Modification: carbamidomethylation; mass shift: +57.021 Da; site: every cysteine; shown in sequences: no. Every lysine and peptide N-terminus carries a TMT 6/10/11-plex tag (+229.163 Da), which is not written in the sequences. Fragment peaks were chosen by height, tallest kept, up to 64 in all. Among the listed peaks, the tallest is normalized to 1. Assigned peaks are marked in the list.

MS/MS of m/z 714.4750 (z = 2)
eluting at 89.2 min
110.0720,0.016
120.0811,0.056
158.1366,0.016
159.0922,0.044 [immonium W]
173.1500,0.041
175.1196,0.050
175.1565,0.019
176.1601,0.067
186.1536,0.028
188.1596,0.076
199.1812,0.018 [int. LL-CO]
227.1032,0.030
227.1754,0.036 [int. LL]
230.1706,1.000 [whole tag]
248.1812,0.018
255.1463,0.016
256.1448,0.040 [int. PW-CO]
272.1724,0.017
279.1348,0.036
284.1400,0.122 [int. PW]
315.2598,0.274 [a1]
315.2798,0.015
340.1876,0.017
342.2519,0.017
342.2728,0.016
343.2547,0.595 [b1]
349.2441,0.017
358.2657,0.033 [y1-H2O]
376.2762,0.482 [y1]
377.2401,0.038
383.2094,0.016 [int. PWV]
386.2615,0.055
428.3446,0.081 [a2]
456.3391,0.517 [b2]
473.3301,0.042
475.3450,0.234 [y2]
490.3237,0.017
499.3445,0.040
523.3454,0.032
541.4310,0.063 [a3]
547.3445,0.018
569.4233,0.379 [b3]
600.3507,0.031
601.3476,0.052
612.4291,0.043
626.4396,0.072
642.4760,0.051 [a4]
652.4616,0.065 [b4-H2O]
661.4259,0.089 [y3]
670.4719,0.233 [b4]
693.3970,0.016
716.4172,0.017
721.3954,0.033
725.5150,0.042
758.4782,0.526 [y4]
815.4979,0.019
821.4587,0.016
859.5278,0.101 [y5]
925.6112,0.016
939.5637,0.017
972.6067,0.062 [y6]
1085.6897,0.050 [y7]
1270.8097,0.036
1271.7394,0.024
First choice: LLLTPWVK
Estimated probability: 99%
PTMs: only the fixed ones
Molecular formula: C65[13C]8H120N12[15N]2O14
Calculated monoisotopic mass: 1426.9318 Da
Mass error: +2.6 ppm
Share of listed intensity explained: 80%
Protein: Eukaryotic translation initiation factor 3 subunit A (Eif3a, P23116)
Location: 144-151
Protein's organism: Mus musculus
Order taken from the database: none

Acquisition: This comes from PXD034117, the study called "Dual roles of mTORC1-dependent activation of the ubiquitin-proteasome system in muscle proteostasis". The sample comes from Mus musculus. Sample details: material: skeletal muscle. Digestion was done with trypsin. MS used: Q Exactive HF.